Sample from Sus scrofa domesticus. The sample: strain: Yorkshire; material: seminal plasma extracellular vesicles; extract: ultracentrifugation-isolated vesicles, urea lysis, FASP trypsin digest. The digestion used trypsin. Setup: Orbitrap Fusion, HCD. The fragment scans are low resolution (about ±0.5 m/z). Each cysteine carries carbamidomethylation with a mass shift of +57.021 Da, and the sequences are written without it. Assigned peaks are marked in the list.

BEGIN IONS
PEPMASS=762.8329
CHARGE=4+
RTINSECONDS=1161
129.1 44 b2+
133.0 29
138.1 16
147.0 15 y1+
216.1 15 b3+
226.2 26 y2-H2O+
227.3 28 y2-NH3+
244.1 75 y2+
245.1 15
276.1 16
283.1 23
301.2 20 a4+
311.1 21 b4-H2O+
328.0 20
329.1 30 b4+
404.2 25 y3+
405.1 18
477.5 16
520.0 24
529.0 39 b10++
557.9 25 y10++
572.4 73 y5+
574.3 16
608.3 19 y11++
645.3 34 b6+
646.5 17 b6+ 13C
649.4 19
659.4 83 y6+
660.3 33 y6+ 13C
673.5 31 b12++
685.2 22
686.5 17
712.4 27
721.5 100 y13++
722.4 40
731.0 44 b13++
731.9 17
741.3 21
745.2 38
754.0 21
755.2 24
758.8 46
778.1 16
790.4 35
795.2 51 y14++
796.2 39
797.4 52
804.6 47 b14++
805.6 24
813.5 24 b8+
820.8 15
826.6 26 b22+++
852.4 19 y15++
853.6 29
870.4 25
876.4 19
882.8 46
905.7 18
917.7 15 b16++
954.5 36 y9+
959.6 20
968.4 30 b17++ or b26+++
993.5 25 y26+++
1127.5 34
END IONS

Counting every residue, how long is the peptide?
27 residues long.

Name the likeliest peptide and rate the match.
AGSLCRPAKDECDFPETCTGHSPACPK
Confidence in the match: 99%

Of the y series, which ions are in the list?
y1, y2, y3, y5, y6, y9, y10, y11, y13, y14, y15 and y26.